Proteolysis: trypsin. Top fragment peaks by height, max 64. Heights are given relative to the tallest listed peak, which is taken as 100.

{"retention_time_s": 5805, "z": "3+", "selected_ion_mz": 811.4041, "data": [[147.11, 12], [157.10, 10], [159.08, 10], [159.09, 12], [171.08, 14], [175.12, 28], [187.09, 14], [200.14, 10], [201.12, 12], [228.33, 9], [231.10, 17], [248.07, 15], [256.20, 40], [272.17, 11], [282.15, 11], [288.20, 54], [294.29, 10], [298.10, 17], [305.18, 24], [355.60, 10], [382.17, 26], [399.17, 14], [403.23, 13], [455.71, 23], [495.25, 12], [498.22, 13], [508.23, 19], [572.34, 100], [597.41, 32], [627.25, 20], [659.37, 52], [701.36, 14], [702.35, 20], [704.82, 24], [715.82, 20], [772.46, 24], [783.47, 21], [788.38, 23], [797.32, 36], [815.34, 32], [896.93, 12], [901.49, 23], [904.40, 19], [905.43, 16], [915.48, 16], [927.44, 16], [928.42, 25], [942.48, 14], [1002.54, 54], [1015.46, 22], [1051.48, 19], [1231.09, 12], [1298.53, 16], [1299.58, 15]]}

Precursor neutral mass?
2431.190 Da, from (m/z − 1.00728) × 3.

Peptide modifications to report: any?
Yes, specifically carbamidomethylation on C2.

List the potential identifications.
HC(cam)ESLSTLSSTNLTEISPGLSAK 0.99

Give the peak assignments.
572.34 y6 | 1002.54 y10 | 659.37 y7 | 797.32 b7-18 | 815.34 b7 | 928.42 b8 | 305.18 y3 | 772.46 y8 | 455.71 b8-18^2+ | 901.49 y9 | 1015.46 b9 | 627.25 b5 | 508.23 b9^2+ | 298.10 b2 | 231.10 internal-TE | 399.17 b7-18^2+ | 147.11 y1 | 201.12 y2-17 | 159.08 internal-SA | 200.14 y2-18

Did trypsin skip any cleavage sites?
Zero.

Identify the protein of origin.
Homeobox-leucine zipper protein HDG6 (HDG6, Q9FVI6), residues 433 to 455; the same sequence is also encoded elsewhere (other genes: 3).

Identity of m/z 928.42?
m/z 928.42 is due to b8, that is, the first 8 residues (HCESLSTL), charge 1+.